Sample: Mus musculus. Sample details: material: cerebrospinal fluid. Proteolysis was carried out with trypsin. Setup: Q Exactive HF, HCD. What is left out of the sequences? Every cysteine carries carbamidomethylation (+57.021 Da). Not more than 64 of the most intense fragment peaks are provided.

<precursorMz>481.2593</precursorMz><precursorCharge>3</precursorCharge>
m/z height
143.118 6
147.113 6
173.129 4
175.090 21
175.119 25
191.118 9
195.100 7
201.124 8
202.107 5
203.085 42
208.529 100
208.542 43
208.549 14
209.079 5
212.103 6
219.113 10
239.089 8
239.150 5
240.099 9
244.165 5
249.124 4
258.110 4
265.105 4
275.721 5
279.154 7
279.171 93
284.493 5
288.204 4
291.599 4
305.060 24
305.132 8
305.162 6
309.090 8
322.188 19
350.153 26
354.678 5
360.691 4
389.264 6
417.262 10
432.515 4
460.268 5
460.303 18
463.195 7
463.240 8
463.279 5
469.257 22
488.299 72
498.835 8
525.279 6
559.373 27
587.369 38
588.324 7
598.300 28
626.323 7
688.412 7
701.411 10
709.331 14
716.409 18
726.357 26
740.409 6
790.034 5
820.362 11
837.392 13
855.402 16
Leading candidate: RFIAVEQEFFR
Estimated confidence: confident
Modifications: none | Intensity explained: 38% | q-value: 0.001 | Protein match: Epididymis-specific alpha-mannosidase (Man2b2, O54782) | Species: Mus musculus | Stretches of unproven order: R1-I3
Ion assignments:
y(1): 175.119
y(2): 322.188
y(3): 469.257
y(4): 598.300
y(5): 726.357
y(6): 855.402
b(3): 417.262
b(4): 488.299
b(5): 587.369
b(6): 716.409
y(2)-NH3: 305.162
y(5)-NH3: 709.331
y(5)-H2O(2+): 354.678
y(6)-H2O: 837.392
a(3): 389.264
a(4): 460.303
a(5): 559.373
a(6): 688.412